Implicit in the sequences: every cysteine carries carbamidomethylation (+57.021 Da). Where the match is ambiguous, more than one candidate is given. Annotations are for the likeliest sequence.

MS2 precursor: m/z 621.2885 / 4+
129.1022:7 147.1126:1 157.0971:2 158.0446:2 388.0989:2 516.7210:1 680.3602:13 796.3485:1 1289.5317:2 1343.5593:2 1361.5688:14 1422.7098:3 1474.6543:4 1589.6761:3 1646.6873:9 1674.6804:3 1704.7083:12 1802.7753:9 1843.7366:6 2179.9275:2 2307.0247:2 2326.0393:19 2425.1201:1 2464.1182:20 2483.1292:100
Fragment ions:
- y1 +K, 147.1126
- y6, 680.3602
- y13, 1422.7098
- y20, 2326.0393
- y21 +V, 2425.1201
- b2 +GV, 157.0971
- b15, 1674.6804
- b16 +K, 1802.7753
- a2, 129.1022
- a15, 1646.6873
Peptide call: GVDDLDFFIGDEAIEKPTYATK with a calcium ion in place of two protons (+37.947 Da); the site is not settled
Assignment confidence: 0.40
Runners-up: something unlisted (confidence 0.60)
Measured neutral mass: 2481.125 Da

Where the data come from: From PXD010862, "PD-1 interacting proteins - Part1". Species of origin: Mus musculus. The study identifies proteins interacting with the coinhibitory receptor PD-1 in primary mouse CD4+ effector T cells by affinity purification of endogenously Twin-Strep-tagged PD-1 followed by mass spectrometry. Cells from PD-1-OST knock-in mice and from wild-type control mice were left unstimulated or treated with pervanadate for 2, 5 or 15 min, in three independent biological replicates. Conditions of this sample: material: CD4+ effector T cells; extract: Strep-Tactin affinity purification of PD-1 complexes. Proteins were digested with trypsin. MS instrument: Orbitrap Fusion Lumos. Multiply charged fragments may be listed at their singly charged m/z, since the data were charge-deconvoluted.